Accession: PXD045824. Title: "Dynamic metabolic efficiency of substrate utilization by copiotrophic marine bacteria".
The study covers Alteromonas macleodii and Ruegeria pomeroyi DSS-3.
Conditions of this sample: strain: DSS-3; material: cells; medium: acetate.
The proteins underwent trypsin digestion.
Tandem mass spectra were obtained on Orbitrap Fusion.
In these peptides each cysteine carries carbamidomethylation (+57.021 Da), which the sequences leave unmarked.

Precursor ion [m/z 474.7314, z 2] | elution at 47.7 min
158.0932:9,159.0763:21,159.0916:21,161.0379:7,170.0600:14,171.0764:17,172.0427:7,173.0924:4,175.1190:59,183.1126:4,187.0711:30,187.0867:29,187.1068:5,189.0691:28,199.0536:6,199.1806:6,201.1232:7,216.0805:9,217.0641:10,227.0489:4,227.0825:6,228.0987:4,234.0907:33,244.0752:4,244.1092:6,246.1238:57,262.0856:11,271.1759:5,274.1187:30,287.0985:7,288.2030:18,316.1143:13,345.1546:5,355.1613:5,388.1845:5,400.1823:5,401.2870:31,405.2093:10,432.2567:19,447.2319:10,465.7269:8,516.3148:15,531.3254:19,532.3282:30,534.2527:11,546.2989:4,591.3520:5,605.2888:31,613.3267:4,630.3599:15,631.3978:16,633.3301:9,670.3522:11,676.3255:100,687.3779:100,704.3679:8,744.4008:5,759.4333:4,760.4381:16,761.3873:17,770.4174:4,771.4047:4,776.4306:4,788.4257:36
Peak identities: y(1)-17 at 158.0932; y(1) at 175.1190; a(2) at 234.0907; b(2)-18 at 244.0752; b(2) at 262.0856; y(2)-17 at 271.1759; int(GND) at 287.0985; y(2) at 288.2030; int(GNDL) at 400.1823; y(3) at 401.2870; precursor-18(2+) at 465.7269; y(4) at 516.3148; y(5)-17 at 613.3267; y(5) at 630.3599; y(6)-17 at 670.3522; y(6) at 687.3779; y(7)-18 at 770.4174; y(7)-17 at 771.4047; y(7) at 788.4257
Peptide call: CTGNDLIR
Estimated confidence: 0.99
Monoisotopic mass: 947.4495 Da | Precursor error: -1.3 ppm | Backbone bonds with an ion: 7 of 7 | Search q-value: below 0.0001 | Neutral mass: 947.448 Da
Probably mixed in: WGASVSGQR, 2+, precursor 474.24. Ions: b(2) at 244.1092; y(4) at 447.2319; y(5) at 546.2989; y(6) at 633.3301; y(7) at 704.3679; y(8) at 761.3873